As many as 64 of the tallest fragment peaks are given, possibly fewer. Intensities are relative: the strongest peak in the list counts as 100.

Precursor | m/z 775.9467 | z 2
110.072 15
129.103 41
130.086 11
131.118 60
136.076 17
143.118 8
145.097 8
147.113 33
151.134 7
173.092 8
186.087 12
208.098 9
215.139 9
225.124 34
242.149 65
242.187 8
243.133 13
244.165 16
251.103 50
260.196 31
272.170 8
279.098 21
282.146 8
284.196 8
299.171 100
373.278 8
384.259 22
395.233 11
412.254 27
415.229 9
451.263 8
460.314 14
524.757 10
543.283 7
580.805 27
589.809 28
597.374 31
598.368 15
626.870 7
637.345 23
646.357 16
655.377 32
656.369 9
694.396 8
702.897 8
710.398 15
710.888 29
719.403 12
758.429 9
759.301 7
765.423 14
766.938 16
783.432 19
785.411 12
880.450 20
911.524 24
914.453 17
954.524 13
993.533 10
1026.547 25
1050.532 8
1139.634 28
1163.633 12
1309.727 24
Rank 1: IQGLLDKADHSLLK [99%]
Modifications: none
Formula: C69H119N19O21
Explained intensity: 69%
Stretches of unproven order: A8-D9
Ion assignments:
  110.07 immonium H
  129.10 y1-H2O
  130.09 y1-NH3
  147.11 y1
  186.09 internal QG
  225.12 b2-NH3
  242.15 b2
  242.19 y2-H2O
  260.20 y2
  282.15 b3-NH3
  284.20 internal GLL
  299.17 b3
  373.28 y3
  384.26 a4
  395.23 b4-NH3
  412.25 b4
  451.26 internal HSLL
  460.31 y4
  580.81 b11-H2O^2
  589.81 b11^2
  597.37 y5
  626.87 y11^2
  637.35 b12-H2O^2
  646.36 b12^2
  655.38 y12^2
  694.40 y6-H2O
  702.90 b13^2
  710.40 y13-H2O^2
  710.89 y13-NH3^2
  719.40 y13^2
  765.42 y7-H2O
  766.94 precursor-H2O^2
  783.43 y7
  911.52 y8
  954.52 b9
  1026.55 y9
  1139.63 y10
  1309.73 y12

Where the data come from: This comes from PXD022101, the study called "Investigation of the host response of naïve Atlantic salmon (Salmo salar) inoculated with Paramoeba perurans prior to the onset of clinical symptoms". Source organism: Salmo salar. Conditions of this sample: material: blood serum. Cleavage enzyme: trypsin. The peptide ions were fragmented by HCD; the mass spectrometer was Q Exactive.